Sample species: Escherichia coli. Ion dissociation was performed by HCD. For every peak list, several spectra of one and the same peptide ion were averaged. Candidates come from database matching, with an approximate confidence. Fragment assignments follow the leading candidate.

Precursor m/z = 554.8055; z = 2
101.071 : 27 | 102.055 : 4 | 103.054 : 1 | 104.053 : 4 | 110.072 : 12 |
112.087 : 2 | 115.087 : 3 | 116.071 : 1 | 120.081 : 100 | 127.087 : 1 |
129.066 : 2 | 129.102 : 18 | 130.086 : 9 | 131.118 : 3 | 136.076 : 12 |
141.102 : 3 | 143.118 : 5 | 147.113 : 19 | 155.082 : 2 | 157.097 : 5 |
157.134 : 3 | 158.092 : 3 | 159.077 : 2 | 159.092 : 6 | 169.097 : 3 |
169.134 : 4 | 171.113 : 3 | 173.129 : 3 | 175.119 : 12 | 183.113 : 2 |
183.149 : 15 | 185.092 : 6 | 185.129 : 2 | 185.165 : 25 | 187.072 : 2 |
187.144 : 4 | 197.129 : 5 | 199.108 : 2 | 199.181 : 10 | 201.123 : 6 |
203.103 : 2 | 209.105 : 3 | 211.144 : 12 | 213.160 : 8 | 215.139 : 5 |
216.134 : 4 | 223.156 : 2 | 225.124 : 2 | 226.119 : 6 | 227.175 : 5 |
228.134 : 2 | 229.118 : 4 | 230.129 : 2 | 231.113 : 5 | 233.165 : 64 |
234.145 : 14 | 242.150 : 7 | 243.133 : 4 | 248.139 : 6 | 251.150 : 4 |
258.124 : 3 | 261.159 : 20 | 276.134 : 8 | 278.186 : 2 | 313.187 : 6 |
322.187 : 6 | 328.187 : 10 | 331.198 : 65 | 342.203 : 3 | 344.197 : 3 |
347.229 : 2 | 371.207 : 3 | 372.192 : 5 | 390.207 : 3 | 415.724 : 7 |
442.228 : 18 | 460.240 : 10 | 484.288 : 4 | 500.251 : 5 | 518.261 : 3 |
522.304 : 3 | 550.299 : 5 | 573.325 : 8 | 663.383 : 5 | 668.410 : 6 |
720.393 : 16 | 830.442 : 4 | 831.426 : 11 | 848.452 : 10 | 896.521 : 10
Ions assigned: immonium Q at 101.071, immonium E at 102.055, immonium F at 120.081, y_1-H2O at 129.102, y_1-NH3 at 130.086, y_1 at 147.113, internal PS-CO at 157.097, internal PS at 185.092, internal IE-CO at 215.139, y_2-H2O at 216.134, internal IE-H2O at 225.124, a_2 at 233.165, y_2 at 234.145, internal LQ at 242.150, internal IE at 243.133, internal QF-CO at 248.139, b_2 at 261.159, internal QF at 276.134, y_3-H2O at 313.187, y_3 at 331.198, b_3-H2O at 371.207, b_3-NH3 at 372.192, internal FIE at 390.207, y_7-H2O^2+ at 415.724, y_4-H2O at 442.228, y_4 at 460.240, internal QFIE at 518.261, y_5 at 573.325, y_6 at 720.393, y_7-H2O at 830.442, y_7-NH3 at 831.426, y_7 at 848.452
Best candidate: FLQFIEPSK (99%)
Modified residues: none
Molecular formula: C54H81N11O14
Monoisotopic mass: 1107.5964 Da